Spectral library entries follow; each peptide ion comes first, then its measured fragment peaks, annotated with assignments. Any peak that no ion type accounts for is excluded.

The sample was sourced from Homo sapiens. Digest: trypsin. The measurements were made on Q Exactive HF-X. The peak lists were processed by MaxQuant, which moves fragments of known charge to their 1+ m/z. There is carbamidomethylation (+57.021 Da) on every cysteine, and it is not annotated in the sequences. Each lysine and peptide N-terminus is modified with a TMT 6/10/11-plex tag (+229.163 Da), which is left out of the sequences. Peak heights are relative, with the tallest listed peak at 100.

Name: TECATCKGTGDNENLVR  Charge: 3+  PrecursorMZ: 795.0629
#1 2383.182 / 100 <p>
#2 230.171 / 25 <tag ion>
#3 175.119 / 23 <y1>
#4 744.402 / 19 <y6>
#5 1996.916 / 16 <b14>
#6 1639.786 / 14 <b11>
#7 1882.874 / 8 <b13>
#8 501.316 / 8 <y4>
#9 1074.521 / 7 <y10>
#10 1309.668 / 7 <b7>
#11 460.262 / 6 <b2>
#12 331.219 / 6 <b1>
#13 2110.000 / 5 <b15>
#14 1753.832 / 5 <b12>
#15 1923.927 / 4 <y15>
#16 691.330 / 4 <b4>
#17 1281.673 / 4 <a7>
#18 2052.969 / 4 <y16>
#19 620.293 / 4 <b3>
#20 1366.690 / 3 <b8>
#21 916.451 / 3 <y8>
#22 1979.898 / 3 <b14-NH3>
#23 792.379 / 3 <b5>
#24 1467.737 / 3 <b9>
#25 1591.810 / 3 <y12>
#26 303.224 / 3 <a1>
#27 158.093 / 3 <y1-NH3>
#28 1692.859 / 3 <y13>
#29 257.162 / 3 <y2-NH3>
How sure: 99%